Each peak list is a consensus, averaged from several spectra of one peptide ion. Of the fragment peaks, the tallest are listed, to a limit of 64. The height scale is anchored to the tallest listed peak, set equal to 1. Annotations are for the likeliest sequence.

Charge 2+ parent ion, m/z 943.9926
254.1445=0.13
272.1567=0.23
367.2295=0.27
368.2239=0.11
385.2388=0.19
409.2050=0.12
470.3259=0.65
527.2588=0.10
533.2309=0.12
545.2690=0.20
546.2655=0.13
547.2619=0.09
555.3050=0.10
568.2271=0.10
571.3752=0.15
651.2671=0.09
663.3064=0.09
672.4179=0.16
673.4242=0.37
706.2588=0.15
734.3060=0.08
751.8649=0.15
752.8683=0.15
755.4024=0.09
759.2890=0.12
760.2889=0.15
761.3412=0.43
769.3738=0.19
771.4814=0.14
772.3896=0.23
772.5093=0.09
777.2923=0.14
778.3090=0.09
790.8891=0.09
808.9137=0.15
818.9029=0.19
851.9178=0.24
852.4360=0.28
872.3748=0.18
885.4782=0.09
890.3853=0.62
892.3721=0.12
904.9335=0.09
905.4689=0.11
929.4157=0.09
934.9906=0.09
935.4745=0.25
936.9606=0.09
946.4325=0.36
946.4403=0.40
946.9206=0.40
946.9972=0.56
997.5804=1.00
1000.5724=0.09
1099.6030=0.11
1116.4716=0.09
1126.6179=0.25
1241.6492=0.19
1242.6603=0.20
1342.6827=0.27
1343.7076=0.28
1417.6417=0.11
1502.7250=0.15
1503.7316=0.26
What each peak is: 470.3259 [y4]; 571.3752 [y5 +T]; 672.4179 [y6 +T]; 771.4814 [y7 +V]; 997.5804 [y9 +PE]; 1126.6179 [y10 +E]; 1241.6492 [y11 +D]; 1342.6827 [y12 +T]; 1502.7250 [y13 +C[+57.0215]]; 751.8649 [y13++]; 851.9178 [y15++ +SL]; 272.1567 [b3 +AIS]; 385.2388 [b4 +L]; 545.2690 [b5 +C[+57.0215]]; 761.3412 [b7 +TD]; 890.3853 [b8 +E]; 1116.4716 [b10 +PE]; 1417.6417 [b13 +VTT]; 555.3050 [y10-NH3++]; 254.1445 [b3-H2O]; 367.2295 [b4-H2O]; 527.2588 [b5-H2O]; 872.3748 [b8-H2O]; 935.4745 [precursor-NH3++]; 546.2655 [b5 13C]; 547.2619 [b5 13C2]; 1242.6603 [y11 13C]; 1343.7076 [y12 13C]; 1503.7316 [y13 13C]
Best candidate: AISLC[+57.0215]TDEPEVTTPLLK, 0.99
Chemical formula: C82H139N19O29S
Calculated mass: 1885.9707 Da
Matched intensity: 55%
Bond coverage: 11 of 16
Stretches of unproven order: A1-I2, P9-E10, P14-K17

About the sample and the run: Source species: Zea mays. Spectra were acquired by CID fragmentation.